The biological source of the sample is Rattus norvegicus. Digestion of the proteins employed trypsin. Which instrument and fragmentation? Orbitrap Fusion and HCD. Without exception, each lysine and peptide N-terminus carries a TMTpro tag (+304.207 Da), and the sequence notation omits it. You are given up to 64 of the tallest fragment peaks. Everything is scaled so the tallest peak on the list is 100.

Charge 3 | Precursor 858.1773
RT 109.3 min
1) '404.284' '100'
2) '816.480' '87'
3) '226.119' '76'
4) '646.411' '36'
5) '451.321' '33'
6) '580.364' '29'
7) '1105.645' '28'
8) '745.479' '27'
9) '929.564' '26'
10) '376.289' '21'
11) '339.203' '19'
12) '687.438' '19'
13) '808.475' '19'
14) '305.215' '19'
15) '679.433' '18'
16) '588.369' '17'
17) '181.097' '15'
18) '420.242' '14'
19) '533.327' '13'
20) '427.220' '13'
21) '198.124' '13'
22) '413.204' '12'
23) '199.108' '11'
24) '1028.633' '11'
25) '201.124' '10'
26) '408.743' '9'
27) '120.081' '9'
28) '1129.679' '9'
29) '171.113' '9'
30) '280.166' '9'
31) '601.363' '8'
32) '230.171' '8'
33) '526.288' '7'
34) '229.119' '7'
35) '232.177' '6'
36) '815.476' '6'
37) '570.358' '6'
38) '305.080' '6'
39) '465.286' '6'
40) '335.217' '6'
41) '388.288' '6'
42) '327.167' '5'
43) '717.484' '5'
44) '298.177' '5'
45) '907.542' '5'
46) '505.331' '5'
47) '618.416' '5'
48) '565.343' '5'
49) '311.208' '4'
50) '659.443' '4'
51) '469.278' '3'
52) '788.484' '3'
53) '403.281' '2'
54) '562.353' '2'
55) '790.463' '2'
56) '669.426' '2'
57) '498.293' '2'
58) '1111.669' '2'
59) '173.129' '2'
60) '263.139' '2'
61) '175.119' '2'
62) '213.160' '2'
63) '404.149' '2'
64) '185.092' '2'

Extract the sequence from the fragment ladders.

Precursor: m/z 858.1773; charge: 3+; neutral mass: 2571.510 Da.

Start at 19.018 (water plus a proton) and follow the y series from the C-terminus:
y1 451.321: +432.303 = K(+304.21)
y2 580.364: +129.043 = E
y3 679.433: +99.069 = V
y4 808.475: +129.042 = E
y5 907.542: +99.067 = V
y7 1105.645: +198.103 = possibly P + T (order not shown)
Gap between the last y ion and the whole peptide (MH+): 1466.87 = an open gap

The b series is read from the N-terminus and starts from a proton (1.007):
b1 404.284: +403.277 = V with the terminal +304.21
b3 588.369: +184.085 = possibly P + S (order not shown)
b4 687.438: +99.069 = V
b5 816.480: +129.042 = E
b6 929.564: +113.084 = L/I
b7 1028.633: +99.069 = V
b8 1129.679: +101.046 = T

Between the cleavages of b 1129.679 and y 1105.645, by the precursor mass: 338.20 = an open gap

From these steps alone: V<gap 184.085>VELVT<gap 338.20><gap 198.103>VEVEK. Each L may be isoleucine.

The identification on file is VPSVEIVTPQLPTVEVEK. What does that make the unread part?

184.085 Da is PS, whose residues add up to 184.085.
338.20 Da is PQL, whose residues add up to 338.195.
198.103 Da is PT, whose residues add up to 198.100.
The peptide's calculated mass is 2571.502 Da.

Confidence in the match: 99%
Ion assignments:
b(1)+ 404.284
b(5)+ 816.480
internal-PQ 226.119
y(1)+ 451.321
y(2)+ 580.364
y(7)+ 1105.645
b(6)+ 929.564
a(1)+ 376.289
internal-PQL 339.203
b(4)+ 687.438
y(4)+ 808.475
intact tag 305.215
y(3)+ 679.433
b(3)+ 588.369
internal-TP-H2O 181.097
internal-PTVE 427.220
internal-PQ-CO 198.124
internal-PSVE 413.204
internal-TP 199.108
b(7)+ 1028.633
internal-VT 201.124
b(8)+ 1129.679
internal-TP-CO 171.113
internal-VTP-H2O 280.166
internal-PSVEI 526.288
internal-VE 229.119
b(3)-H2O+ 570.358
internal-TPQ 327.167
internal-VTP 298.177
y(5)+ 907.542
a(4)+ 659.443
a(5)+ 788.484
y(2)-H2O+ 562.353
y(4)-H2O+ 790.463
b(4)-H2O+ 669.426
b(8)-H2O+ 1111.669
internal-VT-CO 173.129
internal-IV 213.160
internal-PS 185.092